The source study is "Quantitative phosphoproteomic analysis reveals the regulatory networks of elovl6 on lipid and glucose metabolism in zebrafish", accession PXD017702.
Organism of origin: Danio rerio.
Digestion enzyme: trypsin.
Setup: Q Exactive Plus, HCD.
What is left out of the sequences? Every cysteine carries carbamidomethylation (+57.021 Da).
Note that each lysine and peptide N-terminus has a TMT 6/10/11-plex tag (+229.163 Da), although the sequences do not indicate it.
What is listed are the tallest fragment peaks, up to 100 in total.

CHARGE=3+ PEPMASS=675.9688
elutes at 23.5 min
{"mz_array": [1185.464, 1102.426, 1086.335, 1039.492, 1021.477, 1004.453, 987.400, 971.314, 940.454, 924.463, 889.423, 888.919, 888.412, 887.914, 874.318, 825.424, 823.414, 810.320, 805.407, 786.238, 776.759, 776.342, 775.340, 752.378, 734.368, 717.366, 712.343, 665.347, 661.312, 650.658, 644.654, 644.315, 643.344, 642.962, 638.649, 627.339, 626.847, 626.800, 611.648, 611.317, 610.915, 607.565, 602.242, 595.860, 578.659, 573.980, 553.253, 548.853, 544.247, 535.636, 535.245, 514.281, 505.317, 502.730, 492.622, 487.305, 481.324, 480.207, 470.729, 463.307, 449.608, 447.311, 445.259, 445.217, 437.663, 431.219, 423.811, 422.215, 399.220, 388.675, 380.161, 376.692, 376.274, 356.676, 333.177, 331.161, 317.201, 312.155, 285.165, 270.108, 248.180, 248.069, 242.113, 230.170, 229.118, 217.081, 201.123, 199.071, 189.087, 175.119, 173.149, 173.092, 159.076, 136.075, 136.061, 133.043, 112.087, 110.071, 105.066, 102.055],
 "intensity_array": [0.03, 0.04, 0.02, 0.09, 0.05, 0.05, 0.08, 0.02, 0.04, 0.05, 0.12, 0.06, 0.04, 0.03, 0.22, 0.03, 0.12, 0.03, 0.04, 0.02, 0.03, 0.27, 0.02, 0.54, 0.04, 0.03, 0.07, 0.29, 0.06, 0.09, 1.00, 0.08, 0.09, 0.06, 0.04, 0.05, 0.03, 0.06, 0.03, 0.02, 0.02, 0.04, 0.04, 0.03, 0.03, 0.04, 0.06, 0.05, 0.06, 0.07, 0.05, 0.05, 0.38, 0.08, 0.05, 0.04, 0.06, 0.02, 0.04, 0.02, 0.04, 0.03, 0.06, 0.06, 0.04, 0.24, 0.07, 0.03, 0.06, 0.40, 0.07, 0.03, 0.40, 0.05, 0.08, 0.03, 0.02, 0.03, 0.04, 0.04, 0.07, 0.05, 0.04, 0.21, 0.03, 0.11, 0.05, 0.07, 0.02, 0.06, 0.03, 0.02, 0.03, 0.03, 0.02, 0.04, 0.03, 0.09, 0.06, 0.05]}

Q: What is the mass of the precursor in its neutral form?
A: (m/z − 1.00728) × 3 = 2024.885 Da.

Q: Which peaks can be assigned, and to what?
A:
mz,ion
376.274,y1 +K
505.317,y2 +E
665.347,y3 +C
333.177,y3++
752.378,y4 +S
376.692,y4++
823.414,y5 +A
924.463,y6 +T
1039.492,y7 +D
317.201,b1 +S
445.259,b2 +Q
874.318,b5 +S(+79.97)M(+15.99)D
987.400,b6 +I
1102.426,b7 +D
487.305,y2-H2O
734.368,y4-H2O
805.407,y5-H2O
1021.477,y7-H2O
514.281,b3-H3PO4
661.312,b4-H3PO4
776.342,b5-H3PO4
810.320,b5-CH4SO
889.423,b6-H3PO4
1004.453,b7-H3PO4
1185.464,b8-H2O
102.055,imm E
133.043,imm C(cam)
230.170,whole tag

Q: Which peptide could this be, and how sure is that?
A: SQS(+79.97)M(+15.99)DIDTASCEK (prob. 0.99)